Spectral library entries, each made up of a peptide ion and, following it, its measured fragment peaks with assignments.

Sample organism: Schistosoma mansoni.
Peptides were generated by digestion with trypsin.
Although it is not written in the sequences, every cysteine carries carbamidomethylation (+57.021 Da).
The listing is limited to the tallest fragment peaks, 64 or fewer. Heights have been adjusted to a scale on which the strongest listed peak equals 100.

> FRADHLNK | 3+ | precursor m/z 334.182
70.066 13
72.081 11
74.060 3 y1++
84.044 3
84.081 97 imm. K-NH3
85.065 4
86.097 100 imm. L/I
87.056 4 imm. N
88.040 2 imm. D
110.071 71 imm. H
115.087 2
120.081 27 imm. F
129.102 40 y1-H2O
130.086 22 y1-NH3
136.076 9
147.113 21 y1
149.023 5
157.133 2
165.114 2
167.055 2
173.128 15
175.119 9
197.128 4
201.124 6
209.091 5
223.063 16
223.155 8 internal HL-CO
226.118 7
244.128 4 y2-NH3
244.165 2
248.160 3
251.149 6 internal HL
253.092 3 internal DH
254.161 4
256.153 2 y4++
261.155 8 y2
275.124 2
276.165 3
284.172 3
287.150 9 b2-NH3
291.150 5
291.643 4
304.177 5 b2
308.171 3
311.146 2
315.176 2
322.187 3
343.172 2 internal RAD
365.218 2
374.239 2 y3
379.186 3
392.240 3
418.256 6
468.295 3
480.231 2 internal RADH
490.239 36 b4
553.271 5
599.304 71 a5
609.291 8 b5-H2O
610.282 3
627.300 41 b5
668.405 6
712.385 4
854.427 3 b7
Confidence: firm, 99%

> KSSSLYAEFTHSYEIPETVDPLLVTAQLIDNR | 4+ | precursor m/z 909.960
261.123 3
272.135 5 y2-NH3
288.204 2
289.161 31 y2
296.197 4
298.174 2
301.151 2 internal TAQ
310.139 11 internal PET-H2O
316.150 2 internal TVD
324.228 3 internal PLL
326.170 5 internal DPL
328.150 8 internal PET
368.158 2
404.189 8 y3
517.275 13 y4
524.234 8
542.246 27 internal PETVD
626.306 2 b11++
630.364 9 y5
740.354 10
741.375 7 y6-NH3
742.360 2 b13-H2O++
751.370 2
758.416 12 y6
759.409 5
776.391 2
807.372 3 b14-NH3++
829.453 30 y7
835.390 2
858.417 7
913.472 4 y8-NH3
930.499 45 y8
932.490 3
985.467 4 b17++
985.956 8
1029.563 49 y9
1036.476 7
1085.519 3 b19++
1113.550 2
1114.539 2 b10
1135.032 2
1142.660 13 y10
1143.029 15 b20++
1143.510 10
1144.535 5
1146.573 4
1202.564 2
1251.575 3
1253.633 12 y22-NH3++
1338.618 3
1338.639 8 b12
1352.793 5 y12
1353.780 5
1450.805 2 y13-NH3
1603.740 8
1630.756 51 b14
1631.732 16
1632.760 2
1716.828 6
1743.817 100 b15
1745.805 9
1818.940 4
2052.952 8 b18-H2O
2153.001 5 b19-NH3
Confidence: good, 90%

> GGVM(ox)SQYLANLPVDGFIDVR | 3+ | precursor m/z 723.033
169.134 17
171.113 7
175.119 20 y1
183.149 6
185.165 6
193.097 7
197.128 11
199.108 7
199.180 6
201.123 7
213.159 7
214.118 8 b3
215.139 6
228.133 6
246.123 8
274.120 7
274.187 57 y2
283.143 19
299.171 6 internal LAN
312.155 9 internal PVD
317.175 6
329.091 21
341.219 6
361.151 7 b4
400.128 34
471.165 26
488.319 6
521.270 8
580.330 7
581.342 9
584.245 13
601.403 8
626.329 9
634.353 13
697.331 6
706.385 49 y6
726.431 15
733.420 30
738.472 6
739.298 7 b7
781.458 10
810.452 15
821.414 40 y7
846.503 36
847.518 6
855.461 8
918.521 11
920.486 21 y8
923.447 8
938.511 9
959.588 23
972.556 8
973.512 7
1007.556 7
1017.537 100 y9
1030.624 15
1039.560 14
1046.574 17
1087.583 9
1122.612 16
1132.520 11
1136.611 12
1184.650 8
1405.730 15
Confidence: firm, 99%

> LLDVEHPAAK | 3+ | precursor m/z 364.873
84.045 2 imm. E-H2O
84.081 11 imm. K-NH3
86.097 100 imm. L/I
88.039 10 imm. D
102.055 2 imm. E
110.071 17 imm. H
120.081 3
127.086 2
129.102 10 y1-H2O
130.086 7 y1-NH3
141.102 2 internal PA-CO
142.086 2
143.045 2
147.112 9 y1
158.092 2
169.097 6 internal PA
175.118 16
183.113 4
185.055 6
187.107 23 internal DV-CO
195.039 3
199.180 15 a2
200.140 3 y2-H2O
201.123 5 y2-NH3
202.082 3
212.066 2
213.050 3
215.102 4 internal DV
215.138 1
218.149 7 y2
221.103 2
227.175 2 b2
229.117 3 internal LD
230.076 12
235.119 4 internal HP
240.134 5 internal PAA
249.098 4 internal EH-H2O
255.144 7
258.144 1
260.196 2
267.108 5 internal EH
272.171 25
280.128 5
288.145 5
289.186 4 y3
298.139 12
368.227 3 y4-H2O
375.235 3
377.194 1 internal HPAA
385.254 11
386.238 28 y4
430.301 2
453.207 2
481.204 4 internal DVEH
488.319 2
498.340 9
505.287 4
523.298 7 y5
595.360 1
634.330 4 y6-H2O
649.293 2
652.340 5 y6
751.407 2 y7
866.433 3 y8
Confidence: firm, 99%

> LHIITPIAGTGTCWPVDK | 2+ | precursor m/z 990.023
136.074 4
147.112 5 y1
166.061 13
169.133 3 internal PV-CO
175.119 4
178.134 4
183.149 4 internal PI-CO
197.129 3 internal PV
211.144 3 internal PI
215.139 2 internal IT
217.081 2
223.155 15 a2
234.123 17
245.076 5
251.149 100 b2
262.139 8 y2
282.181 3 internal PIA
312.155 5 internal PVD
317.176 4
346.224 6 b3-H2O
347.116 2 internal CW
352.197 2
358.124 5
364.234 74 b3
374.119 7
392.229 4
440.252 4 y4-H2O
447.270 6
449.322 2 a4
458.261 30 y4
465.283 4 internal HIIT
477.317 7 b4
487.167 12
530.210 3
560.355 5 b5-H2O
578.365 3 b5
580.312 4
586.233 7
591.256 4
626.330 2 y5-H2O
629.361 2
644.338 8 y5
655.254 2
706.293 3
716.281 2
740.340 4
758.344 3
785.328 5
804.366 7 y6
821.299 3
905.418 2 y7
916.432 5
926.420 3
944.426 5 y8-H2O
962.439 4 y8
1032.500 3
1063.500 3
1120.510 7 y10
1191.547 10 y11
1383.657 3 y13-H2O
1401.678 26 y13
1502.729 13 y14
1615.803 7 y15
1728.893 3 y16
Confidence: firm, 99%